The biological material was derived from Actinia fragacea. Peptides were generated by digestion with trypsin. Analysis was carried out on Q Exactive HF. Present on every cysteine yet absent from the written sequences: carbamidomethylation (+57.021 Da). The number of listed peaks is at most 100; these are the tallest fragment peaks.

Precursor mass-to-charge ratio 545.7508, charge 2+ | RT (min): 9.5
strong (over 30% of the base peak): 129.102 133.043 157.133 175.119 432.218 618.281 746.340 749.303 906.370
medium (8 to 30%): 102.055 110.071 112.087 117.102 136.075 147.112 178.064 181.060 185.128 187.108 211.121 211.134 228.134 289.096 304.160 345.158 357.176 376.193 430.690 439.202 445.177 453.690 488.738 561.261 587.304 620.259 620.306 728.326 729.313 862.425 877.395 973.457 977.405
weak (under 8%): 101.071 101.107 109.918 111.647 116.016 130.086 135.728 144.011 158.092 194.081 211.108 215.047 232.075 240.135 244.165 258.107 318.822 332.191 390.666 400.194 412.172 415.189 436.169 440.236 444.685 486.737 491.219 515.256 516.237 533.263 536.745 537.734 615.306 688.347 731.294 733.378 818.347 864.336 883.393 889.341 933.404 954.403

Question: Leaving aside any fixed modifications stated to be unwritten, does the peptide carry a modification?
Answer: The answer is no.

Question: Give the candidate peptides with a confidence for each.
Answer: {"LACQGEGAER": "confident"}

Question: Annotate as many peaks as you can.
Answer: 101.071 = imm Q; 102.055 = imm E; 112.087 = imm R-NH3; 133.043 = imm C(cam); 157.133 = a2+; 158.092 = y1-NH3+; 175.119 = y1+; 185.128 = b2+; 232.075 = int(AC); 258.107 = int(EGA); 289.096 = int(CQ); 304.160 = y2+; 345.158 = b3+; 415.189 = y4-NH3+; 432.218 = y4+; 444.685 = y8-H2O++; 445.177 = y8-NH3++; 453.690 = y8++; 536.745 = precursor-H2O++; 561.261 = y5+; 618.281 = y6+; 728.326 = y7-H2O+; 729.313 = y7-NH3+; 746.340 = y7+; 889.341 = y8-NH3+; 906.370 = y8+; 977.405 = y9+
Probable second peptide in the scan: VQEISSNGQK/2 at m/z 545.28, with 147.112 = y1+; 228.134 = b2+; 332.191 = y3+; 357.176 = b3+; 533.263 = y5+; 733.378 = y7+; 862.425 = y8+